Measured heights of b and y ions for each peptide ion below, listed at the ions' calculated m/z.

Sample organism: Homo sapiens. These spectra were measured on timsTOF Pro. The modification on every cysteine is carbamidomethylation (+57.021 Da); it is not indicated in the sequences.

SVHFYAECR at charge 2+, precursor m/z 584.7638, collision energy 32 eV
324.167 100 b3
471.235 87 b4
535.229 81 y4
698.293 82 y5
705.336 80 b6
845.361 67 y6
982.420 53 y7

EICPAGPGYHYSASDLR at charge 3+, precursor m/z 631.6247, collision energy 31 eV
243.134 20 b2
288.203 30 y2
490.262 25 y4
561.299 18 y5
633.299 29 y11 2+
648.331 28 y6
661.810 100 y12 2+
697.328 32 y13 2+
702.306 42 b13 2+
745.855 41 y14 2+
811.394 28 y7
825.870 9 y15 2+
948.453 17 y8
1111.517 10 y9
1168.538 19 y10
1265.591 15 y11
1322.612 17 y12

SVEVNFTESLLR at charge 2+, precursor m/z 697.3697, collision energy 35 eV
316.150 34 b3
415.219 46 b4
488.319 25 y4
617.362 34 y5
718.409 58 y6
777.378 35 b7
865.478 45 y7
979.521 37 y8
1078.589 100 y9
1207.632 38 y10

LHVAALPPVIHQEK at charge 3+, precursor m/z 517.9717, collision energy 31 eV
350.219 38 b3
421.256 56 b4
425.743 100 y7 2+
474.269 57 y8 2+
492.293 57 b5
506.321 53 b10 2+
541.273 52 y4
605.377 22 b6
654.357 59 y5
703.401 48 b13 2+
753.425 43 y6
850.478 26 y7
947.531 71 y8

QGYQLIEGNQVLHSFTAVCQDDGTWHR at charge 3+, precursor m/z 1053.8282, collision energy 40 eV
349.151 18 b3
477.209 26 b4
587.738 89 y9 2+
590.293 87 b5
656.326 14 y5
703.377 100 b6
889.441 45 b8
943.973 84 b17 2+
993.508 90 b18 2+
1079.000 83 y18 2+
1164.532 68 y20 2+
1229.054 51 y21 2+
1285.596 55 y22 2+
1487.699 26 y25 2+

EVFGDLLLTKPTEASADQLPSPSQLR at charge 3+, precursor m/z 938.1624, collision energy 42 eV
376.187 31 b3
433.208 41 b4
449.261 53 y8 2+
548.235 37 b5
600.346 52 y5
661.319 42 b6
687.378 54 y6
749.878 81 y14 2+
774.403 27 b7
784.431 100 y7
894.457 11 b17 2+
897.515 6 y8
958.486 54 b18 2+
988.535 13 b9
1015.028 51 b19 2+
1025.574 30 y9
1063.554 79 b20 2+
1211.638 13 y11
1219.150 36 y23 2+
1292.684 50 y24 2+
1369.707 30 y13
1514.810 46 b14

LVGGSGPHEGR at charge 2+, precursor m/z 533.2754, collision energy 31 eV
498.242 76 y4
595.295 83 y5
652.316 100 y6
739.348 21 y7
796.370 88 y8
853.391 99 y9
952.460 57 y10

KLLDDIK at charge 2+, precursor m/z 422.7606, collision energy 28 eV
242.186 34 b2
260.197 48 y2
375.224 58 y3
490.251 51 y4
585.324 46 b5
603.335 25 y5
698.408 45 b6
716.419 100 y6

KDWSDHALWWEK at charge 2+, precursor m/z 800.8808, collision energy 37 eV
462.235 95 y3
517.241 100 b4
632.267 56 b5
648.314 68 y4
761.398 84 y5
769.326 34 b6
953.448 44 b8
969.494 51 y7
1139.527 20 b9
1171.553 35 y9
1325.606 60 b10
1454.649 20 b11

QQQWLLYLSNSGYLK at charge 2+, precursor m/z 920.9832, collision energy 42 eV
385.183 80 b3
480.282 53 y4
567.314 59 y5
571.262 15 b4
681.357 84 y6
684.346 63 b5
768.389 63 y7
797.430 56 b6
881.473 100 y8
960.494 55 b7
1044.536 67 y9
1157.620 72 y10
1270.704 44 y11
1456.783 8 y12

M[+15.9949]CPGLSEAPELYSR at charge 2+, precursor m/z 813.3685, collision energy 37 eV
308.073 61 b2
405.126 20 b3
425.214 40 y3
462.148 60 b4
575.232 89 b5
667.341 84 y5
764.394 74 y6
791.306 63 b7
835.431 84 y7
862.343 100 b8
964.473 46 y8
1051.505 57 y9
1164.589 28 y10
1318.664 92 y12

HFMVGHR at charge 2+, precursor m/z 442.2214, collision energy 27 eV
285.135 100 b2
369.199 51 y3
416.175 45 b3
468.268 48 y4
515.244 30 b4
599.308 62 y5
746.377 77 y6

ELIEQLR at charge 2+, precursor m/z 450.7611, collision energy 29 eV
243.134 21 b2
288.203 14 y2
416.262 61 y3
545.304 64 y4
658.388 100 y5
771.472 11 y6